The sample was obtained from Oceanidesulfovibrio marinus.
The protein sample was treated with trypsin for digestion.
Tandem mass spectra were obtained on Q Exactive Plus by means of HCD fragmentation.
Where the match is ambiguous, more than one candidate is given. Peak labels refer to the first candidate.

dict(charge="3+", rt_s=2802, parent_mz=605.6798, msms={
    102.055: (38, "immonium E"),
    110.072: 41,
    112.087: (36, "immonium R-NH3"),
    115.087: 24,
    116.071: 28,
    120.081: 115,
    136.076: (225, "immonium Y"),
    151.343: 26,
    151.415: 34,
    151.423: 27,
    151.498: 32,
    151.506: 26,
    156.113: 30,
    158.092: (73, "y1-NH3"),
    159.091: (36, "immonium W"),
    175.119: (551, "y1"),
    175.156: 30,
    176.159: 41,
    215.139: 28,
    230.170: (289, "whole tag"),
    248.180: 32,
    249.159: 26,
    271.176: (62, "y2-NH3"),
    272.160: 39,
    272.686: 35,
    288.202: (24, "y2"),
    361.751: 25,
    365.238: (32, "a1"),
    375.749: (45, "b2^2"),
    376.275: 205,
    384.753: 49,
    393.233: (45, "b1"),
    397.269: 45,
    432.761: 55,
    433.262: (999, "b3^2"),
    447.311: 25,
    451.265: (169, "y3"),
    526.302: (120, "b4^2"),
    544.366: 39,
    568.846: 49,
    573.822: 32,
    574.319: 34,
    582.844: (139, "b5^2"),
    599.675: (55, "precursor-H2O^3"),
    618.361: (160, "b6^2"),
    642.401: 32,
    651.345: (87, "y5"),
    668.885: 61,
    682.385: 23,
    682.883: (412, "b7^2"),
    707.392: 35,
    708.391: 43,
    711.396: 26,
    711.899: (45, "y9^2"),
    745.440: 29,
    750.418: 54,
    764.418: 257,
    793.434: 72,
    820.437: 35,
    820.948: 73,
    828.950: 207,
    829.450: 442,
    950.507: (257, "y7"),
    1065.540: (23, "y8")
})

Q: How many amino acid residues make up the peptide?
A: It has 10 residues.

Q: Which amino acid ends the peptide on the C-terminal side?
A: R, arginine.

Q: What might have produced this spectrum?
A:
* [+229.1629]-YK[+229.1629]DWLAEYIR: firm

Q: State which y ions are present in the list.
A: y1, y2, y3, y5, y7, y8 and y9.

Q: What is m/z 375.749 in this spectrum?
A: The annotation at m/z 375.749 is b2^2, which stands for the first 2 residues (YK), charge 2+.

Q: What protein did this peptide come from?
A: Methionine--tRNA ligase (metG, A0ABX6NAD1), residues 165 to 174.

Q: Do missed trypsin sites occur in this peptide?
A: Missed cleavages: 1; C-terminal to K2.